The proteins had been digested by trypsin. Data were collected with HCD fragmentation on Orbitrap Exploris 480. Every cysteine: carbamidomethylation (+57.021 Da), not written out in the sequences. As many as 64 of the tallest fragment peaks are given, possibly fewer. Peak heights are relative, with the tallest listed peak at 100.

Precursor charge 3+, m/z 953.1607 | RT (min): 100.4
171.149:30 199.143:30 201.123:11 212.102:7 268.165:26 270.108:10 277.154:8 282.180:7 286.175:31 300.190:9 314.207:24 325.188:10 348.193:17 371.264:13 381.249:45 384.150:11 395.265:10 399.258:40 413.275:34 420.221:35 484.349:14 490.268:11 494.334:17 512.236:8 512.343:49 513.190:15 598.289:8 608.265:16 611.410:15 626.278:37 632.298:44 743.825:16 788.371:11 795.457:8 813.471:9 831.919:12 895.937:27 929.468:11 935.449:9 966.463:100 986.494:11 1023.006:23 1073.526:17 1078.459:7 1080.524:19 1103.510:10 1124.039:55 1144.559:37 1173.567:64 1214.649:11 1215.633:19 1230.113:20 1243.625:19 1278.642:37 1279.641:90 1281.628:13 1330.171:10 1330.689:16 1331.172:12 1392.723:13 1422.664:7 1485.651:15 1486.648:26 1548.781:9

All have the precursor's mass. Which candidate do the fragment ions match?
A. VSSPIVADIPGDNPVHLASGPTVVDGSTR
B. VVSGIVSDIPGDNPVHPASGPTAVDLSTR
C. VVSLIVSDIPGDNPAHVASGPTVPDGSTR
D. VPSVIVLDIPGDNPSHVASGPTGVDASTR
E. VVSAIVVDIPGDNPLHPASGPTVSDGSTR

C - VVSLIVSDIPGDNPAHVASGPTVPDGSTR. Matches among the b and y ions: 1 for A, 3 for B, 22 for C, 1 for D and 4 for E.

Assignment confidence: 0.99
Assignments: 171.149 a2, 199.143 b2, 201.123 int. SL, 212.102 int. NP, 268.165 b3-H2O, 270.108 int. PGD, 282.180 int. VSL-H2O, 286.175 b3, 300.190 int. VSL, 314.207 int. SLI, 371.264 a4, 381.249 b4-H2O, 384.150 int. PGDN, 399.258 b4, 413.275 int. VSLI, 420.221 y4, 484.349 a5, 494.334 b5-H2O, 512.343 b5, 611.410 b6, 632.298 y6, 795.457 b8-H2O, 813.471 b8, 831.919 y17++, 929.468 y9, 966.463 y20++, 986.494 y10, 1023.006 y21++, 1073.526 y11, 1080.524 y22++, 1124.039 y23++, 1144.559 y12, 1173.567 y24++, 1230.113 y25++, 1243.625 y13, 1330.171 y27++, 1548.781 y16